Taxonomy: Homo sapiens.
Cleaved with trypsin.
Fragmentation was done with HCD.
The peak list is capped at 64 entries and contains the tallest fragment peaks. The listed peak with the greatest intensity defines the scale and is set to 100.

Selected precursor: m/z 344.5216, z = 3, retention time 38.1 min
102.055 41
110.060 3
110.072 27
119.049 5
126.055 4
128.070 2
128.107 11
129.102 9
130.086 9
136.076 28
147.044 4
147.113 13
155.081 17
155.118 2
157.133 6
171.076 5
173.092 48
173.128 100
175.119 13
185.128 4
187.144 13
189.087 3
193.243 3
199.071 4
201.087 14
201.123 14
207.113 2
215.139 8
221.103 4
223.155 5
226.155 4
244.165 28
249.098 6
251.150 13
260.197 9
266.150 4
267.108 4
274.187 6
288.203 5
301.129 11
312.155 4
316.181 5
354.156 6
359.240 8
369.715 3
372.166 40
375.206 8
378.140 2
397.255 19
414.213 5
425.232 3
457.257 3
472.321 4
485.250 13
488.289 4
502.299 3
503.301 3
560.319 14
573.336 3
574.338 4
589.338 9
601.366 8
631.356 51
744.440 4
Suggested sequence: AQ(deam)SIAYHLK (99%)
Modifications: deamidation on Q2 | Theoretical neutral mass: 1030.5447 Da | Share of listed intensity explained: 42% | Bond coverage: 7 of 8 | Observed mass: 1030.543 Da | Residues whose order the peaks leave open: A1-Q2
Peak annotations: imm. H 110.072, y1-H2O 129.102, y1-NH3 130.086, imm. Y 136.076, y1 147.113, a2 173.092, b2 201.087, y2 260.197, y5^2 316.181, internal AYH 372.166, y3 397.255, internal YHL 414.213, internal IAYH 485.250, y4 560.319, y5 631.356, y6 744.440